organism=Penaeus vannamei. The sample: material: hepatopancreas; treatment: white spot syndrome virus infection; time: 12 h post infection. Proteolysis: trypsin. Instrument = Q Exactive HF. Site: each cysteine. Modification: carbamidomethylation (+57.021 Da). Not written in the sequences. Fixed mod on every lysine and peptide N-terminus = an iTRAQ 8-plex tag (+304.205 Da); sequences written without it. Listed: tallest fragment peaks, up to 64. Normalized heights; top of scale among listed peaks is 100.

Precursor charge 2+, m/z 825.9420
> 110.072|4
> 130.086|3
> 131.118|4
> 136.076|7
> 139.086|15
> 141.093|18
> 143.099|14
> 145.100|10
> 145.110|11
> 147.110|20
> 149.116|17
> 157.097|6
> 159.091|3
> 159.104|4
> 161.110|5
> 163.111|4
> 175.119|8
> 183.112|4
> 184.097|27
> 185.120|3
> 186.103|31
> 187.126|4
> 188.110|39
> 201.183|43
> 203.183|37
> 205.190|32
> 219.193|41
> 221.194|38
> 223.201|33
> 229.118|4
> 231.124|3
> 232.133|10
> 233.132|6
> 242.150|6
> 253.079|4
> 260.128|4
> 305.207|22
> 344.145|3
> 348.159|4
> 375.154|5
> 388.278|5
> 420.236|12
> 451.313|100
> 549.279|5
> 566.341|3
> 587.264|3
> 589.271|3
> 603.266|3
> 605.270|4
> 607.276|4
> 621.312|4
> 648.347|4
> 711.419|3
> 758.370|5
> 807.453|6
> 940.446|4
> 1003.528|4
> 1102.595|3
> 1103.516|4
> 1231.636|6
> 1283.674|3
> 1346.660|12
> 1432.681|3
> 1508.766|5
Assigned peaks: 136.076 imm Y; 175.119 y1; 420.236 b1; 549.279 b2; 648.347 b3; 711.419 y5; 940.446 b5; 1003.528 y7; 1102.595 y8; 1103.516 b6; 1231.636 y9
Putative peptide: DEVYEYIIFR (90%)
Mods: only the fixed ones
Precursor error: +5.2 ppm
Bonds covered: 6 of 9